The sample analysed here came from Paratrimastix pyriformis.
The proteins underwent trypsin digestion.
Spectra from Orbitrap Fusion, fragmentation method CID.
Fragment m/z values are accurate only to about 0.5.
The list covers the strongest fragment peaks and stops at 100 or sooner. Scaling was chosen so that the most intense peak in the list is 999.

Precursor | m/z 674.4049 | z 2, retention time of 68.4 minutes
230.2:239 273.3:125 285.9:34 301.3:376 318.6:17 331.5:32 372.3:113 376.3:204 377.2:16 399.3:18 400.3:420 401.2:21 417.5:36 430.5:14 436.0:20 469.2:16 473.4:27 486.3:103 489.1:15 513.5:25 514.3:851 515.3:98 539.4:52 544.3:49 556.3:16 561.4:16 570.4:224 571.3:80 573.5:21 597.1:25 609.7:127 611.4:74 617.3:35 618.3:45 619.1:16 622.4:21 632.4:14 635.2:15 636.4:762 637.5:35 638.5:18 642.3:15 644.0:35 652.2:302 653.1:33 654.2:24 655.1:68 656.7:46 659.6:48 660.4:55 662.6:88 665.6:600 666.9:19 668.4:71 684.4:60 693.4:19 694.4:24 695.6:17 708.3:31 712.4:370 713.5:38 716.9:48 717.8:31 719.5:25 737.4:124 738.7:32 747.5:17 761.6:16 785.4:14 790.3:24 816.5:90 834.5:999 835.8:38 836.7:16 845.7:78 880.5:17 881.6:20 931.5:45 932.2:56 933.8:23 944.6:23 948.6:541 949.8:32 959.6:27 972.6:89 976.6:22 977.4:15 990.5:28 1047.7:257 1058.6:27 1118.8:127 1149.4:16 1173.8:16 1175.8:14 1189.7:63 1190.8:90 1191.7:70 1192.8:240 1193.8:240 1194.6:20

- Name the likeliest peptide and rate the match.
  [TMT6plex]-AVNPTPYK[TMT6plex] 0.99

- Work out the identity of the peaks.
  273.3 a1
301.3 b1
372.3 a2
376.3 y1
377.2 y1 isotope
400.3 b2
401.2 b2 isotope
486.3 a3
514.3 b3
515.3 b3 isotope
539.4 y2
611.4 b4
636.4 y3
637.5 y3 isotope
665.6 parent-H2O^2
694.4 b5-H2O
712.4 b5
713.5 b5 isotope
719.5 y4-H2O
737.4 y4
816.5 y5-H2O
834.5 y5
931.5 y6-NH3
948.6 y6
972.6 b7
1047.7 y7